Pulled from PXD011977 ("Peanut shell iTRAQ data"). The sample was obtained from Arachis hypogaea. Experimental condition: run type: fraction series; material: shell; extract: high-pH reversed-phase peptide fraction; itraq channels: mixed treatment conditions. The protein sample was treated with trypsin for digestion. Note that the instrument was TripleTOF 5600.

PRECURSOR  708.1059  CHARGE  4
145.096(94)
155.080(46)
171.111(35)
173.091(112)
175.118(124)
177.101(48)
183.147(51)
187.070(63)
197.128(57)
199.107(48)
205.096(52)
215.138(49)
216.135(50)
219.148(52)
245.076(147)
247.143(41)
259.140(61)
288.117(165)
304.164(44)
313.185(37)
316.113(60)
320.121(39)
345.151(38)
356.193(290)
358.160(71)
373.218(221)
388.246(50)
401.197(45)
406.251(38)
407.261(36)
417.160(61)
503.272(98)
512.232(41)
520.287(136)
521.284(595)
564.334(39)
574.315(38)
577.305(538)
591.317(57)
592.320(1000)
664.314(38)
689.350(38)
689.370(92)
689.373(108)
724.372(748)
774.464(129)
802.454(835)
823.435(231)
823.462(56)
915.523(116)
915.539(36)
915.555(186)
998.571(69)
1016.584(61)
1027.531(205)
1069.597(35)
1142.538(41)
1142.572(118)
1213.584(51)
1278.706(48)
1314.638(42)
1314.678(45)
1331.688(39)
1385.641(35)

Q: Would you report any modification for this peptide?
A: Reportable modification: yes; an iTRAQ 8-plex tag on the N-terminus.

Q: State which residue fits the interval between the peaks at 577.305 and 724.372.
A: The step is 147.067; phenylalanine (F) has residue mass 147.068 and matches it.

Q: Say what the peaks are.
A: y1+ +R (175.118) | y3+ +PT (373.218) | y4+ +F (520.287) | y5+ +G (577.305) | y6+ +F (724.372) | y7+ +V (823.435) | y9+ +GF (1027.531) | y11+ +AD (1213.584) | y12+ +T (1314.638) | b2+ +[+304.2054]-TD (521.284) | b3+ +A (592.320) | b4+ +P (689.373) | b5+ +I (802.454) | b6+ +I (915.539) | b7+ +T (1016.584) | b10+ +ADE (1331.688) | y2-NH3+ (259.140) | y3-NH3+ (356.193) | b2-H2O+ (503.272) | b3-H2O+ (574.315) | b7-H2O+ (998.571) | a5+ (774.464) | int TA-CO (145.096) | int TA-H2O (155.080) | int PT-CO (171.111) | int TA (173.091) | int GF-CO (177.101) | int DA (187.070) | int IT-H2O (197.128) | int PT (199.107) | int GF (205.096) | int IT (215.138) | int FV-CO (219.148) | int DE (245.076) | int FV (247.143) | int TAD (288.117) | int GFV (304.164) | int ADE (316.113) | int DGF (320.121) | int DEL (358.160) | int ITAD (401.197) | int TADE (417.160)

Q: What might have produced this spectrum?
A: {"[+304.2054]-TDAPIITADELATADGFVFGFPTR": 0.99}

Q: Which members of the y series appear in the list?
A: y1, y3, y4, y5, y6, y7, y9, y11 and y12.

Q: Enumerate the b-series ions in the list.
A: b2, b3, b4, b5, b6, b7 and b10.

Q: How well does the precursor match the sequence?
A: We calculate m/z 708.1208, so the error is -21.0 ppm.